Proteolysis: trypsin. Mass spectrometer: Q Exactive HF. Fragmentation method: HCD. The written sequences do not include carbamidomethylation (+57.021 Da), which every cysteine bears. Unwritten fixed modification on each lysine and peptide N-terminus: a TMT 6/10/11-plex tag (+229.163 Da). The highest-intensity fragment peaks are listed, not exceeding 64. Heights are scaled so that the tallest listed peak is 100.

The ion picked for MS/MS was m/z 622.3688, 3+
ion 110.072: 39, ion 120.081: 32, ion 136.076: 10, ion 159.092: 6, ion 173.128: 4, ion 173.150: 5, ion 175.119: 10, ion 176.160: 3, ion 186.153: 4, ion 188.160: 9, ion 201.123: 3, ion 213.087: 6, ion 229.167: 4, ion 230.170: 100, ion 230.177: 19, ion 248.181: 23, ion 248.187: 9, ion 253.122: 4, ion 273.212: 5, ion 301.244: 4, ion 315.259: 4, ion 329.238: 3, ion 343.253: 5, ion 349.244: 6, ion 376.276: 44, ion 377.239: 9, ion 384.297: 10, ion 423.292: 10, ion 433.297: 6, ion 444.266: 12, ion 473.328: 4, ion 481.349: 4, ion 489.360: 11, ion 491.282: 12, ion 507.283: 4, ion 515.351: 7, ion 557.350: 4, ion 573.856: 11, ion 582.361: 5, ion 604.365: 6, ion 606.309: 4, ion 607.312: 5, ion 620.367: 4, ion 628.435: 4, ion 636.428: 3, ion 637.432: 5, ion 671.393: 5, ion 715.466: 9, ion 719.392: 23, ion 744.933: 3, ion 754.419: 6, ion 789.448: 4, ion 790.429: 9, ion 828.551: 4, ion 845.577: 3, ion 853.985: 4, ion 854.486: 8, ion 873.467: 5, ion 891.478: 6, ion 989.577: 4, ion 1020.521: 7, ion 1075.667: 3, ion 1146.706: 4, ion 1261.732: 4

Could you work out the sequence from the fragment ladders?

The precursor has m/z 622.3688 and charge 3+, which gives a neutral mass of 1864.085 Da.

For the y series, read from the C-terminus and start from water plus a proton (19.018):
y1 376.276: +357.258 = K(+229.16)
y? 845.577: +469.301 = a gap, left open
y? 1075.667: +230.090 = a gap, perhaps E + T, or M + V
y? 1146.706: +71.039 = A
y? 1261.732: +115.026 = D
What remains between the final y ion and the whole peptide (MH+)? 603.36 = a gap, left open

Series: b; read from: N-terminus; start: a proton (1.007):
b1 377.239: +376.232 = F with the terminal +229.16
b2 491.282: +114.043 = N
b3 604.365: +113.083 = L/I
b4 719.392: +115.027 = D
b5 790.429: +71.037 = A
b6 891.478: +101.049 = T
b7 1020.521: +129.043 = E

Partial sequence: FNLDATE[469.301 Da]K. Each L may be isoleucine.

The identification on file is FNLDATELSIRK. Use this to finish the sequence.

The gap of 469.301 is LSIR, calculated 469.301.
Peptide mass: 1864.082 Da (calculated).

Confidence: secure, 99%
Assignments: {"whole tag": 230.170, "y1": 376.276, "immonium F": 120.081, "b4": 719.392, "b2": 491.282, "y8^2": 573.856, "y5^2": 423.292, "b1": 377.239, "b5": 790.429, "y4-NH3": 715.466, "b7": 1020.521, "y2-NH3": 515.351, "a1": 349.244, "b3": 604.365, "b6": 891.478, "b6-H2O": 873.467, "y3-NH3": 628.435, "y9": 1261.732, "y8": 1146.706, "y5-NH3": 828.551, "y11^2": 744.933, "y5": 845.577, "y7": 1075.667}